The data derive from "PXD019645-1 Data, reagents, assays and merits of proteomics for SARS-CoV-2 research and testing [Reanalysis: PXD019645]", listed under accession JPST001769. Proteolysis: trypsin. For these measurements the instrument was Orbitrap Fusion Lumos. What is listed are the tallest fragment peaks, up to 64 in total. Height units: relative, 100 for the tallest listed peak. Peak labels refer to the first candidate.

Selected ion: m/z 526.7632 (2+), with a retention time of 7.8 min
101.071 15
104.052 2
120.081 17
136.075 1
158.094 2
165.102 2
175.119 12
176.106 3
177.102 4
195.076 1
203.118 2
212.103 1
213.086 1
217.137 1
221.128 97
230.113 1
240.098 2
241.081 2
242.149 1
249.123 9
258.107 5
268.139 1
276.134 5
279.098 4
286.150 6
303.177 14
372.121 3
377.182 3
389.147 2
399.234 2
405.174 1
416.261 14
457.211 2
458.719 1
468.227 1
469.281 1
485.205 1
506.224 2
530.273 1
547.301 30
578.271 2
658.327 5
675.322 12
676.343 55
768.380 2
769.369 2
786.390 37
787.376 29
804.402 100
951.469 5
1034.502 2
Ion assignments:
y6	804.40
a2	221.13
y5	676.34
y6-H2O	786.39
y4	547.30
y6-NH3	787.38
F immonium	120.08
Q immonium	101.07
y3	416.26
y2	303.18
y1	175.12
b2	249.12
y2-NH3	286.15
int. QE	258.11
y5-H2O	658.33
int. FQ	276.13
y7	951.47
b3	377.18
int. QEM	389.15
y3-NH3	399.23
M immonium	104.05
b4	506.22
y1-NH3	158.09
int. QE-H2O	240.10
int. QE-CO	230.11
y4-NH3	530.27
int. IQ	242.15
int. FQE	405.17
Candidates, best first:
- TFQEMIQR | almost certain
Mods: none | Theoretical neutral mass: 1051.5121 Da | Precursor mass error: -0.2 ppm | Explained intensity: 90% | Cleavages seen: 7 of 7 | Observed mass: 1051.512 Da